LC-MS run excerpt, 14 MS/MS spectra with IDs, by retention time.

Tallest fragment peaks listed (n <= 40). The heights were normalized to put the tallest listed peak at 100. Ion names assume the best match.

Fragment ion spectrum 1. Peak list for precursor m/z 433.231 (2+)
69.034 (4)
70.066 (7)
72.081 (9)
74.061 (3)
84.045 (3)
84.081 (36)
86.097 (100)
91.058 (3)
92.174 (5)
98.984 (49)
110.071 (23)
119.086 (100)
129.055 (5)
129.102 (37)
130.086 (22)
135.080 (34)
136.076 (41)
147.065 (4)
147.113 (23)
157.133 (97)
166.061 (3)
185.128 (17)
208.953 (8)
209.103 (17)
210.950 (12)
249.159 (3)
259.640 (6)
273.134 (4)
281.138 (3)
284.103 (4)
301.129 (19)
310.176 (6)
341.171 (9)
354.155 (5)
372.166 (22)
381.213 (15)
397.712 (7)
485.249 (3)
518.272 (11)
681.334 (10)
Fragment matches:
147.113: y1
310.176: y2
381.213: y3
518.272: y4
259.640: y4(2+)
681.334: y5
341.171: y5(2+)
397.712: y6(2+)
185.128: b2
485.249: b4
129.102: y1-H2O
130.086: y1-NH3
157.133: a2
209.103: internal-HA
273.134: internal-YH-CO
301.129: internal-YH
372.166: internal-YHA
84.081: immonium K-NH3
86.097: immonium L/I
110.071: immonium H
136.076: immonium Y
Interpretation: ALYHAYK (prob. 99%)
Molecular formula: C42H60N10O10
Intensity explained: 67%
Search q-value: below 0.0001
Measured neutral mass: 864.447 Da

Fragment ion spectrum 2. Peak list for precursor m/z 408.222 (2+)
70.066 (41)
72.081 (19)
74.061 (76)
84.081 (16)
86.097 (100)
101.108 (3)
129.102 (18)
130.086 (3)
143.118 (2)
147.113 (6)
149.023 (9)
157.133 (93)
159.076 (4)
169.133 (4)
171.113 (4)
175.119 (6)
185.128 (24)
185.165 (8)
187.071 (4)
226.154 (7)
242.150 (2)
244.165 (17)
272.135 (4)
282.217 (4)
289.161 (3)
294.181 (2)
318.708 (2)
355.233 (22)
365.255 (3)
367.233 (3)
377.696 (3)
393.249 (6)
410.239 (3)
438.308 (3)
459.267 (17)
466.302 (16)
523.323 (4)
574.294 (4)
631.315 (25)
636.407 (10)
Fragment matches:
175.119: y1
289.161: y2
459.267: y4
574.294: y5
631.315: y6
185.128: b2
242.150: b3
272.135: y2-NH3
157.133: a2
143.118: internal-LG-CO
171.113: internal-LG
86.097: immonium L/I
Interpretation: ALGDGINR (prob. 99%)
Molecular formula: C33H58N12O12
Intensity explained: 47%
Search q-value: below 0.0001
Measured neutral mass: 814.429 Da

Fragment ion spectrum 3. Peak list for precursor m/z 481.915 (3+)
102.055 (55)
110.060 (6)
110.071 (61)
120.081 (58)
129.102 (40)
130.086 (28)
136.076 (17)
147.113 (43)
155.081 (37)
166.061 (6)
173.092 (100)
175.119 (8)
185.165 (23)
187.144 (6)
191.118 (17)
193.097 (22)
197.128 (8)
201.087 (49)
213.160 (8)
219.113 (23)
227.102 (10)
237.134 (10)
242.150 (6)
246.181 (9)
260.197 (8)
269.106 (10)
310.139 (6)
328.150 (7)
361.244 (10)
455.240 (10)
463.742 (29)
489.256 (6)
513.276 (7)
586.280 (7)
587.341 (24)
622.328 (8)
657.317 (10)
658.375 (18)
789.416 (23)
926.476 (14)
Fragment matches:
147.113: y1
260.197: y2
361.244: y3
587.341: y5
658.375: y6
789.416: y7
926.476: y8
463.742: y8(2+)
513.276: y9(2+)
622.328: y11(2+)
201.087: b2
129.102: y1-H2O
130.086: y1-NH3
237.134: y4-NH3(2+)
173.092: a2
191.118: internal-AF-CO
219.113: internal-AF
227.102: internal-PE
269.106: internal-HM
310.139: internal-PET-H2O
328.150: internal-PET
455.240: internal-AFVH
102.055: immonium E
110.071: immonium H
120.081: immonium F
Interpretation: AEAFVHMAPETLK (prob. 99%)
Molecular formula: C65H102N16O19S
Intensity explained: 79%
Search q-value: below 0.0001
Measured neutral mass: 1442.723 Da

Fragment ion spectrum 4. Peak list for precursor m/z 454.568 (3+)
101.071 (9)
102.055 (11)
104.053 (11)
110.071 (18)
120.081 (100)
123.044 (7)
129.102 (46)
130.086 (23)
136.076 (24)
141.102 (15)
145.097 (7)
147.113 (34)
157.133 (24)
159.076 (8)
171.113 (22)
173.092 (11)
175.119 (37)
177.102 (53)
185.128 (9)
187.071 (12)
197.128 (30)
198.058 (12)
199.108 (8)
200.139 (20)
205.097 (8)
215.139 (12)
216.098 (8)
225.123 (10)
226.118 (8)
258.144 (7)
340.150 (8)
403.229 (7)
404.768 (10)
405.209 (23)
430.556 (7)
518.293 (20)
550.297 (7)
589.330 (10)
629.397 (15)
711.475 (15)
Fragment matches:
175.119: y1
405.209: y3
518.293: y4
589.330: y5
225.123: b2-H2O
340.150: b3-H2O
102.055: a1
215.139: a2
Interpretation: ELDAATATAITER (prob. 90%)
Molecular formula: C56H96N16O23
Intensity explained: 18%
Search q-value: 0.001
Measured neutral mass: 1360.682 Da

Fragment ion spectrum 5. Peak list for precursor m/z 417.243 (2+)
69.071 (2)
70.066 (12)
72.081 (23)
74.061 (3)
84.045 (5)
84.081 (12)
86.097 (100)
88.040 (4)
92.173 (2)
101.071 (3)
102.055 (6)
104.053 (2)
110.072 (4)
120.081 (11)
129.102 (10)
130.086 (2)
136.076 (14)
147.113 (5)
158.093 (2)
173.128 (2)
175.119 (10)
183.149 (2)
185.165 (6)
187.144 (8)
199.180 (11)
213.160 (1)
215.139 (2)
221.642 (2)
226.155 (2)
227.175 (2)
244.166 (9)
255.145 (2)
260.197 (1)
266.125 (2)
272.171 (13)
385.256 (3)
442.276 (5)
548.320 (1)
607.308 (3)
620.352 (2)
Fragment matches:
147.113: y1
244.166: y2
607.308: y5
227.175: b2
129.102: y1-H2O
130.086: y1-NH3
226.155: y2-H2O
199.180: a2
70.066: immonium P
74.061: immonium T
84.081: immonium K-NH3
86.097: immonium L/I
88.040: immonium D
120.081: immonium F
Interpretation: LLDFTPK (prob. 95%)
Molecular formula: C40H64N8O11
Intensity explained: 60%
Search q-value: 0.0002
Measured neutral mass: 832.471 Da

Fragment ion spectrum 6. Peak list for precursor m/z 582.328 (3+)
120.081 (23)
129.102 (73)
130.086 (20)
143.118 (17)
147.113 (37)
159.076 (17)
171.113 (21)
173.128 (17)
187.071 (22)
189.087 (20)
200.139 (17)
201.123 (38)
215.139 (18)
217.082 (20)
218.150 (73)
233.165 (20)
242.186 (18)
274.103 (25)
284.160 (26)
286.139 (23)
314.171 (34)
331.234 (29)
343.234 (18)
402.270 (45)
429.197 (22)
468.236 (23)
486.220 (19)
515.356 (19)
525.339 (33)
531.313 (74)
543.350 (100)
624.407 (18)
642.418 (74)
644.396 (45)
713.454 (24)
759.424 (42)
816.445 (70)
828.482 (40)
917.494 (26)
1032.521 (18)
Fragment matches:
147.113: y1
218.150: y2
331.234: y3
402.270: y4
531.313: y5
644.396: y6
759.424: y7
816.445: y8
917.494: y9
1032.521: y10
242.186: b2
343.234: b3
543.350: b5
642.418: b6
713.454: b7
828.482: b8
129.102: y1-H2O
130.086: y1-NH3
200.139: y2-H2O
201.123: y2-NH3
525.339: b5-H2O
624.407: b6-H2O
515.356: a5
143.118: internal-VA-CO
159.076: internal-TG
171.113: internal-VA
187.071: internal-AD
189.087: internal-DT-CO
215.139: internal-LT
217.082: internal-DT
274.103: internal-DTG
286.139: internal-VAD
314.171: internal-IEA
429.197: internal-DIEA
Interpretation: KLTTVVADTGDIEAIAK (prob. 99%)
Molecular formula: C76H133N19O27
Intensity explained: 90%
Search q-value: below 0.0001
Measured neutral mass: 1743.962 Da

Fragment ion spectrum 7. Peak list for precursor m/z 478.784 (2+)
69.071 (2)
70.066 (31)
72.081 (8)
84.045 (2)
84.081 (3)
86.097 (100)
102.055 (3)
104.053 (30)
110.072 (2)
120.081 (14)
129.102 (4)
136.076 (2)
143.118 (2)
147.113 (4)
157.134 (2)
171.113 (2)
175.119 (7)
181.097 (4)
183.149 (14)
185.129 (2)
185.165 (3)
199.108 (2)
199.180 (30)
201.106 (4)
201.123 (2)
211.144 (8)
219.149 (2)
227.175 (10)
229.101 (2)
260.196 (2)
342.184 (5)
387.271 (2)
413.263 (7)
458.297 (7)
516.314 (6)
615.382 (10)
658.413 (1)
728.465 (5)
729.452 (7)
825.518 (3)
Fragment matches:
175.119: y1
387.271: y3
516.314: y4
615.382: y5
728.465: y6
825.518: y7
413.263: y7(2+)
229.101: b2
342.184: b3
201.106: a2
183.149: internal-PL-CO
211.144: internal-PL
70.066: immonium P
72.081: immonium V
84.045: immonium E-H2O
86.097: immonium L/I
102.055: immonium E
104.053: immonium M
Interpretation: MPLVEVIR (prob. 99%)
Molecular formula: C43H77N11O11S
Intensity explained: 69%
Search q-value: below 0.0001
Measured neutral mass: 955.553 Da

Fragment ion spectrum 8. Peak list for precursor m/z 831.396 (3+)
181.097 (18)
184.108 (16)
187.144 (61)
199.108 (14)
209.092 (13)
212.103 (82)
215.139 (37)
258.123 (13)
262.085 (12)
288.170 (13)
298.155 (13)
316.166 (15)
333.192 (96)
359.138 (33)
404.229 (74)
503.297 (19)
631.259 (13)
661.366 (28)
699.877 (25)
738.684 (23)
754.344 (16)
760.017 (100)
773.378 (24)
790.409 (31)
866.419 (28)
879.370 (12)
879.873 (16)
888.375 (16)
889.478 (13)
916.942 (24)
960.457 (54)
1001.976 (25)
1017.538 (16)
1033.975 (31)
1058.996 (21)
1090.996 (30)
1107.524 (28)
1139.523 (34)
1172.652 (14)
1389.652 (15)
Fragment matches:
333.192: y2
404.229: y3
503.297: y4
661.366: y6
790.409: y7
889.478: y8
1017.538: y9
1389.652: y12
773.378: y13(2+)
866.419: y14(2+)
916.942: y15(2+)
960.457: y16(2+)
1033.975: y17(2+)
1090.996: y18(2+)
1139.523: y19(2+)
760.017: y19(3+)
215.139: b2
316.166: y2-NH3
1001.976: y17-CH4SO(2+)
1058.996: y18-CH4SO(2+)
1107.524: y19-CH4SO(2+)
187.144: a2
181.097: internal-TP-H2O
184.108: internal-PN-CO
199.108: internal-TP
212.103: internal-PN
258.123: internal-AW
262.085: internal-NM[Oxidation]
359.138: internal-PNM[Oxidation]
Interpretation: LTPNM[Oxidation]STWRPC[Carbamidomethyl]DQVESAVAWK (prob. 99%)
Molecular formula: C108H166N30O34S2
Intensity explained: 85%
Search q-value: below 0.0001
Measured neutral mass: 2491.166 Da

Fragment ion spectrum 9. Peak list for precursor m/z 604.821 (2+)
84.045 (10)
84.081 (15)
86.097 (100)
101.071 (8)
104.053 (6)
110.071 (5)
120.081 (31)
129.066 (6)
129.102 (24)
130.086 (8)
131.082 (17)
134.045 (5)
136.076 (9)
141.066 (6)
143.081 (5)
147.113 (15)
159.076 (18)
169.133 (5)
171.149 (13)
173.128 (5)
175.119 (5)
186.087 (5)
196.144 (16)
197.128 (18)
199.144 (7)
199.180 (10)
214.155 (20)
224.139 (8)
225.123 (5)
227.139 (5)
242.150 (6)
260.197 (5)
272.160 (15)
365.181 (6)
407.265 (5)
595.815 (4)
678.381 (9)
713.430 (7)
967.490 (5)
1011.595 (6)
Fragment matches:
147.113: y1
260.197: y2
407.265: y3
678.381: y6
967.490: y9
242.150: b2
129.102: y1-H2O
130.086: y1-NH3
224.139: b2-H2O
225.123: b2-NH3
101.071: a1
214.155: a2
595.815: prec-H2O(2+)
131.082: internal-AS-CO
141.066: internal-AS-H2O
143.081: internal-AA
159.076: internal-AS
272.160: internal-LAS
84.045: immonium E-H2O
84.081: immonium K-NH3
86.097: immonium L/I
104.053: immonium M
120.081: immonium F
Interpretation: QLASMAAEFIK (prob. 99%)
Molecular formula: C54H89N13O16S
Intensity explained: 72%
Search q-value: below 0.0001
Measured neutral mass: 1207.627 Da

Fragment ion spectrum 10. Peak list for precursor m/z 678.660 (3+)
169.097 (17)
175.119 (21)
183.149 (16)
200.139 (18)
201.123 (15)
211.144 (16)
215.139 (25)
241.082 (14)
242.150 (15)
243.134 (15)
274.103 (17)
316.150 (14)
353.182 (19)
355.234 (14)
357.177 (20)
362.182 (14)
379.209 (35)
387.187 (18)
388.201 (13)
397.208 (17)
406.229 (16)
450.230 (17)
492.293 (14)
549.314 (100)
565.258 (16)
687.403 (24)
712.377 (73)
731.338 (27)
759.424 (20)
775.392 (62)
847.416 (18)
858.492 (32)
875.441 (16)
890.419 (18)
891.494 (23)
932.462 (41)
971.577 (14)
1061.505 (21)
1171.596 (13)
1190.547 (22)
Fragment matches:
175.119: y1
379.209: y3
492.293: y4
549.314: y5
712.377: y6
875.441: y7
932.462: y8
1061.505: y9
1190.547: y10
731.338: b6
362.182: y3-NH3
215.139: internal-IE-CO
242.150: internal-QL
243.134: internal-IE
355.234: internal-QLI
357.177: internal-DQL
Interpretation: MDKDQLIEEGYYGIFGR (prob. 99%)
Molecular formula: C91H136N22O29S
Intensity explained: 50%
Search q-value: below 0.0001
Measured neutral mass: 2032.958 Da
Likely also present: ISDALVELGELAK (2+), giving b2 201.123, b3 316.150, b4 387.187, y7 759.424, y8 858.492, y9 971.577

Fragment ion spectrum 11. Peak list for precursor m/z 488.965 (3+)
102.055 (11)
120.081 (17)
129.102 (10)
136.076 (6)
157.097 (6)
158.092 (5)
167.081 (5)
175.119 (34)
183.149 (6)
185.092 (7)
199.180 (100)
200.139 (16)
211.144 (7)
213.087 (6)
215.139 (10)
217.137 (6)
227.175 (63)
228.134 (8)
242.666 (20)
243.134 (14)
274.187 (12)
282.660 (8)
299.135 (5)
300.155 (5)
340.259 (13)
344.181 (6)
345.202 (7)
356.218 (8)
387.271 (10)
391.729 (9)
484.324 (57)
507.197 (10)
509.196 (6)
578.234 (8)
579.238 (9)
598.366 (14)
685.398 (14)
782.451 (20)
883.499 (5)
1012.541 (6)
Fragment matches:
175.119: y1
274.187: y2
387.271: y3
484.324: y4
242.666: y4(2+)
598.366: y5
685.398: y6
782.451: y7
391.729: y7(2+)
883.499: y8
1012.541: y9
227.175: b2
340.259: b3
158.092: y1-NH3
199.180: a2
157.097: internal-PS-CO
167.081: internal-PS-H2O
183.149: internal-PL-CO
185.092: internal-PS
211.144: internal-PL
215.139: internal-LE-CO
243.134: internal-LE
299.135: internal-PSN
344.181: internal-LET
356.218: internal-LLE
102.055: immonium E
Interpretation: LILLETPSNPLVR (prob. 99%)
Molecular formula: C67H117N17O19
Intensity explained: 79%
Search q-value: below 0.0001
Measured neutral mass: 1463.873 Da

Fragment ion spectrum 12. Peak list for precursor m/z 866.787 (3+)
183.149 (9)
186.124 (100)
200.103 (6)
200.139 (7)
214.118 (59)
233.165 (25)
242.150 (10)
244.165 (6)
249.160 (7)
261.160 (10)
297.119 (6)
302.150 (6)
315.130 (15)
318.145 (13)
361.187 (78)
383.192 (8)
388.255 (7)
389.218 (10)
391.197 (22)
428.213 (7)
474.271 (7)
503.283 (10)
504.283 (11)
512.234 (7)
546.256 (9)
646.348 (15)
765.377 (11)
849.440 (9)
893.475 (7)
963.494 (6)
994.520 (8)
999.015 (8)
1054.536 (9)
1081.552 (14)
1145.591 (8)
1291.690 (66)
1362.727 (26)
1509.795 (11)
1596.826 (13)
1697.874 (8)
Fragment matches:
388.255: y3
503.283: y4
765.377: y6
383.192: y6(2+)
893.475: y7
994.520: y8
1081.552: y9
1291.690: y11
646.348: y11(2+)
1362.727: y12
1509.795: y13
1596.826: y14
1697.874: y15
849.440: y15(2+)
963.494: y17(2+)
999.015: y18(2+)
214.118: b2
361.187: b3
474.271: b4
1054.536: y19-NH3(2+)
186.124: a2
200.103: internal-QA
233.165: internal-FI-CO
242.150: internal-IQ
261.160: internal-FI
315.130: internal-QAD
389.218: internal-FIQ
391.197: internal-KFD
428.213: internal-IQAD
Interpretation: NVFIQADLTSFAPLSTKFDDQLK (prob. 99%)
Molecular formula: C119H184N28O37
Intensity explained: 87%
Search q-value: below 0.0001
Measured neutral mass: 2597.339 Da

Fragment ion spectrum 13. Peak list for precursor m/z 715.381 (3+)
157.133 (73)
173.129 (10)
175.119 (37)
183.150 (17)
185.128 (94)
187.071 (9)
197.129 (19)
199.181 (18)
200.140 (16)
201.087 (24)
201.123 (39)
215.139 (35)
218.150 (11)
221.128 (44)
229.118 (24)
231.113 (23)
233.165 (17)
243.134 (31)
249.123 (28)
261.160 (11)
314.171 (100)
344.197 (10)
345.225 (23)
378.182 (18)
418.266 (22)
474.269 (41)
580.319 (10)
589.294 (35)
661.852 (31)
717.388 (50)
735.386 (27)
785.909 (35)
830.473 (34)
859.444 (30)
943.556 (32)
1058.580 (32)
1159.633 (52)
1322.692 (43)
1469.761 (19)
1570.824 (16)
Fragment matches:
175.119: y1
345.225: y3
474.269: y4
589.294: y5
717.388: y6
830.473: y7
943.556: y8
1058.580: y9
1159.633: y10
580.319: y10(2+)
1322.692: y11
661.852: y11(2+)
1469.761: y12
735.386: y12(2+)
1570.824: y13
785.909: y13(2+)
859.444: y14(2+)
185.128: b2
314.171: b3
157.133: a2
201.087: internal-AE
201.123: internal-DL-CO
215.139: internal-EL-CO
221.128: internal-FT-CO
229.118: internal-DL
231.113: internal-FT-H2O
233.165: internal-LF-CO
243.134: internal-EL
249.123: internal-FT
261.160: internal-LF
Interpretation: LAELFTFYTDLLKDELGR (prob. 99%)
Molecular formula: C100H154N22O30
Intensity explained: 88%
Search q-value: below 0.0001
Measured neutral mass: 2143.121 Da

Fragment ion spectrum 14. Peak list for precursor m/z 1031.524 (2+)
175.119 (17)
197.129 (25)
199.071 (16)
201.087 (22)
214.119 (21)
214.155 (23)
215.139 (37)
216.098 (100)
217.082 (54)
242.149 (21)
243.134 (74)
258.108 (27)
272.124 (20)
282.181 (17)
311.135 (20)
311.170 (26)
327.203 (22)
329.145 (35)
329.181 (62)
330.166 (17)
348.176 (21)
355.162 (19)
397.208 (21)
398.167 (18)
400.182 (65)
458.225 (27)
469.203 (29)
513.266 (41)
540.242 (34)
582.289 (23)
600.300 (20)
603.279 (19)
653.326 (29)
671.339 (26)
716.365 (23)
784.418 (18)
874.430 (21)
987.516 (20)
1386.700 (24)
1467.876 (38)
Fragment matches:
348.176: y3
258.108: b3
329.145: b4
400.182: b5
513.266: b6
600.300: b7
671.339: b8
784.418: b9
1386.700: b14
217.082: y2-H2O
330.166: y3-H2O
458.225: y4-H2O
311.135: b4-H2O
582.289: b7-H2O
653.326: b8-H2O
272.124: internal-AEA
311.170: internal-LSQ-H2O
327.203: internal-INV
329.181: internal-LSQ
Interpretation: GAEAALSALEM[Oxidation]INVLSQIES (prob. 90%)
Molecular formula: C87H148N22O33S
Intensity explained: 49%
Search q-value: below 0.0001
Measured neutral mass: 2061.033 Da

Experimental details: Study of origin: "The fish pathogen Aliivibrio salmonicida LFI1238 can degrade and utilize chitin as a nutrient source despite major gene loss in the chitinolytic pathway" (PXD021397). Source species: Aliivibrio salmonicida LFI1238. Conditions of this sample: strain: LFI1238; medium: minimal medium with 1% beta-chitin as sole carbon source; time: mid-exponential phase. Protease used: trypsin. Spectra from Q Exactive, fragmentation method HCD.